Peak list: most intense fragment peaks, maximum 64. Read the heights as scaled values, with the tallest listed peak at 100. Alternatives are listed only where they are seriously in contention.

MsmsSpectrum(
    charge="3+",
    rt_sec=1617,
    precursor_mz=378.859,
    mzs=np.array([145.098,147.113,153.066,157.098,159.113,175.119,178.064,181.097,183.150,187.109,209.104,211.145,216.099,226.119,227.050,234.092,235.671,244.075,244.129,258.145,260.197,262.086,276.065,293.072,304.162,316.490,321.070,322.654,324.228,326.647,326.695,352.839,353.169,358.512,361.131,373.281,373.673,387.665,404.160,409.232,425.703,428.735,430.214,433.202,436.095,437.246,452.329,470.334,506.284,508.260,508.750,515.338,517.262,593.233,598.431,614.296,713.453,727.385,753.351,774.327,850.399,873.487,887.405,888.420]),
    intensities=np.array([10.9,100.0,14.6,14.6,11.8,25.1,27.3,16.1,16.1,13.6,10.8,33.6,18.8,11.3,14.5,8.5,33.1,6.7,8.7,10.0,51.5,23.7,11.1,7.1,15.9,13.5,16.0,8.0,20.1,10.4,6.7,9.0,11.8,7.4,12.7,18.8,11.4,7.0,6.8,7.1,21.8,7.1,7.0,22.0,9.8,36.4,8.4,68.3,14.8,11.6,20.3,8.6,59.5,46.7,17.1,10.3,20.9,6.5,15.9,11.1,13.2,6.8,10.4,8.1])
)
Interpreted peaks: 147.113 y1 +K, 260.197 y2 +L, 373.281 y3 +L, 470.334 y4 +P, 235.671 y4^2+, 598.431 y5 +K, 713.453 y6 +D, 873.487 y7 +C(+57.02), 437.246 y7^2+, 517.262 y8^2+ +C(+57.02), 262.086 b2 +TC(+57.02), 428.735 y7-NH3^2+, 508.260 y8-H2O^2+, 508.750 y8-NH3^2+, 244.075 b2-H2O, 234.092 a2, 183.150 internal PL-CO, 211.145 internal PL, 244.129 internal DK, 276.065 internal C(+57.02)D, 293.072 internal C(+57.02)C(+57.02)-CO, 321.070 internal C(+57.02)C(+57.02), 324.228 internal PLL, 404.160 internal C(+57.02)DK, 436.095 internal C(+57.02)C(+57.02)D
Top candidate: TC(+57.02)C(+57.02)DKPLLK
Confidence: 0.99
Cleavages seen: 8 of 8 | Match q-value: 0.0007 | Neutral mass: 1133.555 Da

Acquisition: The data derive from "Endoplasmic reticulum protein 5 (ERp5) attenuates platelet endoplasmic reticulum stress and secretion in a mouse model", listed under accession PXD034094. The sample was taken from Mus musculus. Experimental condition: genotype: wild type; material: platelet releasate; treatment: thrombin 0.5 U/ml; time: 5 min; sex: male. Proteins were subjected to digestion with trypsin. Fragmentation: HCD; instrument: Q Exactive HF.